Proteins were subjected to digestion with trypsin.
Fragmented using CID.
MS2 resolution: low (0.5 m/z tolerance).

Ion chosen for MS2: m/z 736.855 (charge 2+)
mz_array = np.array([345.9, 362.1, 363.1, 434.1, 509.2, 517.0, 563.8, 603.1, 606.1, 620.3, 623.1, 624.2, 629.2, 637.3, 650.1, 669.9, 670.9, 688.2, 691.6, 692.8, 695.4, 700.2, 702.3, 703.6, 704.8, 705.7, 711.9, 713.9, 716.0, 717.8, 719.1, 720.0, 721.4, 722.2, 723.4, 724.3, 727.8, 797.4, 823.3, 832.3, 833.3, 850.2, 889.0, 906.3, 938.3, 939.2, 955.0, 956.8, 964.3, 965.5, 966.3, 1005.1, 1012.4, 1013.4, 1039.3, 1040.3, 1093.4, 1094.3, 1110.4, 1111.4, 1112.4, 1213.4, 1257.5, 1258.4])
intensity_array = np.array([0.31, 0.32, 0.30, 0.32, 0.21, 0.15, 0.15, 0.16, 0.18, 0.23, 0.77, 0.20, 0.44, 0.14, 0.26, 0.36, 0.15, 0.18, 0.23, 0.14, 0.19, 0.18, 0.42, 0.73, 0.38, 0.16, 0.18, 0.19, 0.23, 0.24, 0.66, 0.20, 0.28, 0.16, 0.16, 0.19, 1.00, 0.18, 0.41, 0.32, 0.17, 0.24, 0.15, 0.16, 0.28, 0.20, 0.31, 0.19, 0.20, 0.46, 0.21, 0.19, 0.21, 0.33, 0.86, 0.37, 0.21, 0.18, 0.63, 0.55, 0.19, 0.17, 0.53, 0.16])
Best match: NTFATDTVNFTNK
Est. probability: 0.99
Modified residues: none | Molecular formula: C64H97N17O23 | Theoretical neutral mass: 1471.6943 Da | Matched intensity: 46% | Precursor neutral mass: 1471.695 Da
Interpreted peaks:
mz,ion
345.9,b3-NH3
362.1,y3
363.1,b3
434.1,b4
509.2,y4
623.1,y5
624.2,y5 13C
629.2,y11(2+)
650.1,b6
722.2,y6
727.8,precursor-H2O(2+)
823.3,y7
832.3,b8-H2O
850.2,b8
938.3,y8
939.2,y8 13C
964.3,b9
1039.3,y9
1040.3,y9 13C
1093.4,b10-H2O or y10-NH3
1110.4,y10
1257.5,y11
1258.4,y11 13C